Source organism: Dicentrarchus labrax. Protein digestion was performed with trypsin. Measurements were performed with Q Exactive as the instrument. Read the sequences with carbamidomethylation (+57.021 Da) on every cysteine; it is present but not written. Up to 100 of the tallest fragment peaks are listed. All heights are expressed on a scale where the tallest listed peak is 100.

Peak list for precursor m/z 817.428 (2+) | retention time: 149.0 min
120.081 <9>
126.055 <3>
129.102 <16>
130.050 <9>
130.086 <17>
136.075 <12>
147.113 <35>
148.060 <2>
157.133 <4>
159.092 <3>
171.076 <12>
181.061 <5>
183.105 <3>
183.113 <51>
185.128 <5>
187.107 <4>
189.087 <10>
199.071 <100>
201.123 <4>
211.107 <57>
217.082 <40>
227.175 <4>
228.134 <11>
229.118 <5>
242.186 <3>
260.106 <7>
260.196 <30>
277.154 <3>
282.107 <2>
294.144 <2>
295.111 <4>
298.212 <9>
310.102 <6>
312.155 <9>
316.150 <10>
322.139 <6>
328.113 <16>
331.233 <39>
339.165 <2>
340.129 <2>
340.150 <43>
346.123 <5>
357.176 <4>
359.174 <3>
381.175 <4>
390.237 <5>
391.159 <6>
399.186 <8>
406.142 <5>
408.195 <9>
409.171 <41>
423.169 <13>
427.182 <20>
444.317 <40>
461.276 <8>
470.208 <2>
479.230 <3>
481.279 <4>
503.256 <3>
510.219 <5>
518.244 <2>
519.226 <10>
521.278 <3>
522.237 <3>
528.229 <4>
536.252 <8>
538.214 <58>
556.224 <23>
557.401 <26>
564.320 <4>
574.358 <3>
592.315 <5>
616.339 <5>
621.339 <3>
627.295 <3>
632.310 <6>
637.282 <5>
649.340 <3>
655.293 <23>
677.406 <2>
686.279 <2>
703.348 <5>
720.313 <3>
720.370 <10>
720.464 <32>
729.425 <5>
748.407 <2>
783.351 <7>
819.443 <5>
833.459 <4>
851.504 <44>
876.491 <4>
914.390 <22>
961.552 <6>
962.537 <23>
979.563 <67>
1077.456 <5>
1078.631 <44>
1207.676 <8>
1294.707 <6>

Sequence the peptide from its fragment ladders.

Neutral precursor mass: 1632.841 Da, from m/z 817.428 at charge 2+.

y-ion ladder, read starting at the C-terminus, from H2O plus a proton (19.018):
y1 147.113: +128.095 = K
y2 260.196: +113.083 = L/I
y3 331.233: +71.037 = A
y4 444.317: +113.084 = L/I
y5 557.401: +113.084 = L/I
y6 720.464: +163.063 = Y
y7 851.504: +131.040 = M
y8 979.563: +128.059 = Q
y9 1078.631: +99.068 = V
y10 1207.676: +129.045 = E
y11 1294.707: +87.031 = S
Last y -> MH+ (whole peptide): 339.14 = an open gap

b series, reading in from the N-terminus, initial value a proton (1.007):
b(n) 211.107: +210.100 = an open gap
b(n) 340.150: +129.043 = E
b(n) 427.182: +87.032 = S
b(n) 556.224: +129.042 = E
b(n) 655.293: +99.069 = V
b(n) 783.351: +128.058 = Q
b(n) 914.390: +131.039 = M
b(n) 1077.456: +163.066 = Y

That gives {210.100}ESEVQMYLLALK; these steps do not settle the rest. Read L as L or I.

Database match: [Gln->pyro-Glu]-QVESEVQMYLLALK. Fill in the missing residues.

210.100 Da is [Gln->pyro-Glu]-QV, whose residues add up to 210.100.
Whole peptide: calculated 1632.843 Da, measured 1632.841.

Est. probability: 99%
Assignments:
m/z 129.10: y1-H2O+
m/z 130.09: y1-NH3+
m/z 136.08: immonium Y
m/z 147.11: y1+
m/z 157.13: LA-CO internal
m/z 183.11: a2+
m/z 185.13: LA internal
m/z 189.09: ES-CO internal
m/z 199.07: ES-H2O internal
m/z 211.11: b2+
m/z 217.08: ES internal
m/z 227.18: LL internal
m/z 228.13: VQ internal
m/z 229.12: VE internal
m/z 242.19: y2-H2O+
m/z 260.11: QM internal
m/z 260.20: y2+
m/z 277.15: YL internal
m/z 295.11: MY internal
m/z 298.21: LLA internal
m/z 312.16: a3+
m/z 322.14: b3-H2O+
m/z 328.11: ESE-H2O internal
m/z 331.23: y3+
m/z 339.17: EVQ-H2O internal
m/z 340.15: b3+
m/z 346.12: ESE internal
m/z 357.18: EVQ internal
m/z 359.17: VQM internal
m/z 390.24: YLL internal
m/z 399.19: a4+
m/z 408.20: MYL internal
m/z 409.17: b4-H2O+
m/z 423.17: QMY internal
m/z 427.18: b4+
m/z 444.32: y4+
m/z 461.28: YLLA internal
m/z 521.28: MYLL internal
m/z 522.24: VQMY internal
m/z 528.23: a5+
m/z 536.25: QMYL internal
m/z 538.21: b5-H2O+
m/z 556.22: b5+
m/z 557.40: y5+
m/z 627.30: a6+
m/z 637.28: b6-H2O+
m/z 655.29: b6+
m/z 720.46: y6+
m/z 783.35: b7+
m/z 851.50: y7+
m/z 914.39: b8+
m/z 962.54: y8-NH3+
m/z 979.56: y8+
m/z 1077.46: b9+
m/z 1078.63: y9+
m/z 1207.68: y10+
m/z 1294.71: y11+
Likely co-fragmented peptide: LSDAGMFFWDYGNAFLLEAQR (3+), giving b2+ 201.12, b3+ 316.15, y4+ 503.26, y5+ 616.34, y6+ 729.43, y7+ 876.49